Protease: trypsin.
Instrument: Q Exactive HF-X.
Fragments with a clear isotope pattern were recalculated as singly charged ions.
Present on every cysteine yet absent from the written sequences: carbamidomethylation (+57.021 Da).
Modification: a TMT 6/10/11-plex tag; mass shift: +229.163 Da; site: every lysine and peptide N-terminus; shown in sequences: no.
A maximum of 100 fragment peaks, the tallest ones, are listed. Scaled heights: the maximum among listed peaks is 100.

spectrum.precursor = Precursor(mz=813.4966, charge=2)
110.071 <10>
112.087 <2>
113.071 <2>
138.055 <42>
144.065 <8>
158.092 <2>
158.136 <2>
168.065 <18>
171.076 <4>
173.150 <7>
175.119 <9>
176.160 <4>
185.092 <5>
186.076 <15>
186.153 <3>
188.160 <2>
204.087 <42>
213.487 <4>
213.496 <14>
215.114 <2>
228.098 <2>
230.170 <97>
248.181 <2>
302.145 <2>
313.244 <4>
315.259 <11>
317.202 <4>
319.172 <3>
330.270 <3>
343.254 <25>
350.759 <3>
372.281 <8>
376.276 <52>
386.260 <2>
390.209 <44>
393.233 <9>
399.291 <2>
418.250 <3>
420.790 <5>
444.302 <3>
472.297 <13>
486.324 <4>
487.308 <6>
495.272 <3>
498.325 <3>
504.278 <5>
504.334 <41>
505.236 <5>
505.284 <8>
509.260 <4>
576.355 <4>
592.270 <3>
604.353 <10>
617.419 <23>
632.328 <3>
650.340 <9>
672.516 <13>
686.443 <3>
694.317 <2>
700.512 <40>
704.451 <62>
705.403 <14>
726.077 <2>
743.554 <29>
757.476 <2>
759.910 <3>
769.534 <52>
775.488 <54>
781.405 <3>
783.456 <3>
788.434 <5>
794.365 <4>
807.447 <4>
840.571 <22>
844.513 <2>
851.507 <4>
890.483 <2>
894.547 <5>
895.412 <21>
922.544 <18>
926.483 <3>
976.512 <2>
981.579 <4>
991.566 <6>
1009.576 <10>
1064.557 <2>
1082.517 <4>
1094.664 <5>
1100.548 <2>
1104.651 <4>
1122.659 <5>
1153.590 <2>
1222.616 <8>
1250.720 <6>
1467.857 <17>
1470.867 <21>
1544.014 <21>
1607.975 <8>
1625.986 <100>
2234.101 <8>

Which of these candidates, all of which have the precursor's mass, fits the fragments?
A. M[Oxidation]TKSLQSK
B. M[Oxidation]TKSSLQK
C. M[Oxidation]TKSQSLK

B fits best. Matched b and y ions stand at 4 for A, 8 for B and 4 for C.

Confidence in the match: highly likely
Annotated peaks: precursor (1625.986) | intact tag (230.170) | y(4) (704.451) | y(1) (376.276) | y(2) (504.334) | y(3) (617.419) | b(4) (922.544) | b(5) (1009.576) | y(2)-NH3 (487.308) | b(5)-H2O (991.566) | b(7) (1250.720) | a(4) (894.547) | b(6) (1122.659) | a(6) (1094.664) | a(5) (981.579) | y(2)-H2O (486.324) | b(6)-H2O (1104.651) | y(4)-H2O (686.443)